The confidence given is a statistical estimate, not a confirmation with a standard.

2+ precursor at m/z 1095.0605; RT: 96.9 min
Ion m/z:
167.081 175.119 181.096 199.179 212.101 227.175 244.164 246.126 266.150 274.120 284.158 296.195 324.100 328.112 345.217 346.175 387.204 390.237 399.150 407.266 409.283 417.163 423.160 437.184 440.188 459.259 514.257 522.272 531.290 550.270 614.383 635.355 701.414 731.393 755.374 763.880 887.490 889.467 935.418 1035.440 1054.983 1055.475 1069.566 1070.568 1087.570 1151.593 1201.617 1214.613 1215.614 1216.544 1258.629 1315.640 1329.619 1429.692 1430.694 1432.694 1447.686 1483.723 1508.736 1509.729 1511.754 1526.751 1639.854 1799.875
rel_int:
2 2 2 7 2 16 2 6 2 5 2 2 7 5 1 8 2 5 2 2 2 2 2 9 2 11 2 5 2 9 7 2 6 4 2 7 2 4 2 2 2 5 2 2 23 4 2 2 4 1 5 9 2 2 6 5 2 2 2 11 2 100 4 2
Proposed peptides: {"ILYC[Carbamidomethyl]IPNGGNPTGTSLNLER": 0.90}
Explained intensity: 71%
Bond coverage: 13 of 19
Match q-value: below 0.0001
Protein match: Kynurenine/alpha-aminoadipate aminotransferase, mitochondrial (MEDL_25957, A0A8S3RZ12)
Location: 193-212
Residues the ladder does not order: P11-T12, G13-T14, S15-L16, N17-E19
Interpreted peaks: y1 175.119, y4 531.290, y6 731.393, y8 889.467, y10 1087.570, y11 1201.617, y12 1258.629, y13 1315.640, y14 1429.692, y15 1526.751, y15²⁺ 763.880, y16 1639.854, y17 1799.875, b2 227.175, b3 390.237, b4 550.270, y4-NH3 514.257, y10-H2O 1069.566, y10-NH3 1070.568, y15-H2O 1508.736, y15-NH3 1509.729, y15-NH3²⁺ 755.374, a2 199.179, a4 522.272, internal PN 212.101, internal C[Carbamidomethyl]I-CO 246.126, internal C[Carbamidomethyl]I 274.120, internal YC[Carbamidomethyl] 324.100, internal LYC[Carbamidomethyl] 437.184, internal PNGGN 440.188

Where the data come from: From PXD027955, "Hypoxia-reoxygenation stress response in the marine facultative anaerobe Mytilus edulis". Sample: Mytilus edulis. Recorded for this sample: material: digestive gland mitochondria; extract: phosphoprotein enrichment; treatment: normoxic control. Peptides were generated by digestion with trypsin. The measurements were made on Q Exactive.